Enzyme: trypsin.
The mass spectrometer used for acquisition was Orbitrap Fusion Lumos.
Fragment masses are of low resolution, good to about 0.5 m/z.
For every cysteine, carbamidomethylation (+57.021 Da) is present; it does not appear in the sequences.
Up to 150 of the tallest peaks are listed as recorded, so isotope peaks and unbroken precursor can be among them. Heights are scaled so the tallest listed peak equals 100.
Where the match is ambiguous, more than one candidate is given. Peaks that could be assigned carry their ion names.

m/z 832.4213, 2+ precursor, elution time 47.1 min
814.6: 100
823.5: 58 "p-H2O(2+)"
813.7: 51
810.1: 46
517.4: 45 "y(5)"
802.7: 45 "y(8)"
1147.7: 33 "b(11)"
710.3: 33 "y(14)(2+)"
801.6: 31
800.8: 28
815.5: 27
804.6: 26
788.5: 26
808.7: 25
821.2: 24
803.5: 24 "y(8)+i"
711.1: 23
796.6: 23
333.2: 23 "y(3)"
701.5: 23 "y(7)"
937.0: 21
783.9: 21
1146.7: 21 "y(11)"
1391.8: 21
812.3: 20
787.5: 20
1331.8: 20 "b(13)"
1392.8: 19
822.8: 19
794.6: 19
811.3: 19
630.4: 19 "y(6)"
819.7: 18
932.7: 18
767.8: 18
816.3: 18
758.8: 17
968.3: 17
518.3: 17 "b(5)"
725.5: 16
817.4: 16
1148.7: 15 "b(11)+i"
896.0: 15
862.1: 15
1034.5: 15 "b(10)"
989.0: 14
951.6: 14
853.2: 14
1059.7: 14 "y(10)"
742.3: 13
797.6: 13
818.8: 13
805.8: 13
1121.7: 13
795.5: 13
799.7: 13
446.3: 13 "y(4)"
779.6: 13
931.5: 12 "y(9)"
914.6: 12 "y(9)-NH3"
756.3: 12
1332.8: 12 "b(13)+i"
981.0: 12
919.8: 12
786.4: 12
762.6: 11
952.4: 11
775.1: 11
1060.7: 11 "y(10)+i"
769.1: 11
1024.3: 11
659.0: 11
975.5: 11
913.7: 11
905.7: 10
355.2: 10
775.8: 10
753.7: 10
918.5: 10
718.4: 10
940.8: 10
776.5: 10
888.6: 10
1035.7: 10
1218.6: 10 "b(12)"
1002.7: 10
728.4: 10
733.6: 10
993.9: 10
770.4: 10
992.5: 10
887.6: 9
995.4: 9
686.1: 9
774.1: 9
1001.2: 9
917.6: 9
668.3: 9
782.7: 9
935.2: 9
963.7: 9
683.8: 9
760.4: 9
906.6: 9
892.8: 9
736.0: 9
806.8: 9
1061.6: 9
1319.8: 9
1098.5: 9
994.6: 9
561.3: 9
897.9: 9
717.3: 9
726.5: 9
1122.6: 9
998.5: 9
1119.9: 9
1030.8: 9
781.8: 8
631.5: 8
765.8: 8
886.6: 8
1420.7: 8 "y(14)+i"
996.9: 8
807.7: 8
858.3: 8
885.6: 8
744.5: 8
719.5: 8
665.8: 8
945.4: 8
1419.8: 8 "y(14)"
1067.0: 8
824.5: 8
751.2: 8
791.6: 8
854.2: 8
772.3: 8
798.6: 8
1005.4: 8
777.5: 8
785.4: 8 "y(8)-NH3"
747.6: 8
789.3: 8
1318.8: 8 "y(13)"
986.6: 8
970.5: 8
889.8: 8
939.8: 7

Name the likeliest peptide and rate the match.
MITGDSQETAIAIASR [high, 99%]

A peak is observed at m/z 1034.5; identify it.
That peak, m/z 1034.5, is b(10): the first 10 residues (MITGDSQETA), charge 1+.

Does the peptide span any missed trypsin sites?
The peptide contains none.